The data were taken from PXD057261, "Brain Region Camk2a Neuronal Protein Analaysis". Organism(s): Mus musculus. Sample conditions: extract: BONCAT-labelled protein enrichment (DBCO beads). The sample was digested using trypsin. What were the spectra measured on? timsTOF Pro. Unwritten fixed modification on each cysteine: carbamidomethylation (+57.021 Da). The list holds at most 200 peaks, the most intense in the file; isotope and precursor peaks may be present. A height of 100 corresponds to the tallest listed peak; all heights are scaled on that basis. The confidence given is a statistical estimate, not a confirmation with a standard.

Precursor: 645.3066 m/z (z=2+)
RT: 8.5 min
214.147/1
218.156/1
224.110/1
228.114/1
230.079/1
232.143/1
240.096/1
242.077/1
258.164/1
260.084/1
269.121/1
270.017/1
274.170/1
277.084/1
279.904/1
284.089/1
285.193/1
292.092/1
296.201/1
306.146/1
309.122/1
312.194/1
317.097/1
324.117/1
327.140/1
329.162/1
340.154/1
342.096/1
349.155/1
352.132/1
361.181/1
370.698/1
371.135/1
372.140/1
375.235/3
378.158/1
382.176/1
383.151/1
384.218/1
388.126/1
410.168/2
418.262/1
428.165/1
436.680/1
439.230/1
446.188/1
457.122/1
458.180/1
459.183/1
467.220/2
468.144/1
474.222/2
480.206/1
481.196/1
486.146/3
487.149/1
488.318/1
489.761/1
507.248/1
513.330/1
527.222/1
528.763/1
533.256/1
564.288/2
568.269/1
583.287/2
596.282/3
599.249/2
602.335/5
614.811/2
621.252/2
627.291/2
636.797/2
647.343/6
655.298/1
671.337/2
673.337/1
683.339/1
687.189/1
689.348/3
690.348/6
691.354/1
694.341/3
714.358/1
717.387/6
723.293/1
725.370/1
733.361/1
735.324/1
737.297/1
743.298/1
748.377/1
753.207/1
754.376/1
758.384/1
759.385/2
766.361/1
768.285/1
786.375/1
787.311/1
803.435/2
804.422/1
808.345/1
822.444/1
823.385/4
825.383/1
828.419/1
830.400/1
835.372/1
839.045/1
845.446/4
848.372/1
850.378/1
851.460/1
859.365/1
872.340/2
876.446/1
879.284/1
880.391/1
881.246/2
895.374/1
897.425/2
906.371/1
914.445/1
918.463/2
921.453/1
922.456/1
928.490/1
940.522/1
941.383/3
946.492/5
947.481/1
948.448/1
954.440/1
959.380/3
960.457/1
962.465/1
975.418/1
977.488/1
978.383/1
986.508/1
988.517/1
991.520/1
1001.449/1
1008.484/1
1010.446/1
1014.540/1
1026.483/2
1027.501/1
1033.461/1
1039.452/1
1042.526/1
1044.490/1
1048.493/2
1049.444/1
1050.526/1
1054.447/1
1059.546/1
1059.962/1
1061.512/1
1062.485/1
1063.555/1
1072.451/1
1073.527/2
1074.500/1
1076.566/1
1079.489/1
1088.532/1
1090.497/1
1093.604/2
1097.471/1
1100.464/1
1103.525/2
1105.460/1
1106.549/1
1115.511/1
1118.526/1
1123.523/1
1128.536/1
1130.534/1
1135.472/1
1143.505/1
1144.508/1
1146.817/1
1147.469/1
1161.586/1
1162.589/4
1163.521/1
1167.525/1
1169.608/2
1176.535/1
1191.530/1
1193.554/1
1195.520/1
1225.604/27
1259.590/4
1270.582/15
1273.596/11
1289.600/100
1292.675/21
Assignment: QE(-h2o)QVEM(ox)ESLAK, probability 40%
Precursor neutral mass: 1288.599 Da
What each peak is: parent 1289.600; y7 823.385; b8-H2O 941.383; b8 959.380; y6 694.341; b4 467.220; parent-NH3²⁺ 636.797; y7-CH4SO 759.385; b7 872.340; y4 418.262; y9-CH4SO 986.508; b10 1143.505; y9 1050.526; b9 1072.451; b8-CH4SO 895.374; b10-CH4SO 1079.489; b7-CH4SO 808.345; a4 439.230; b6 743.298; a3 340.154; b9-H2O 1054.447; b2 240.096; b10 isotope 1144.508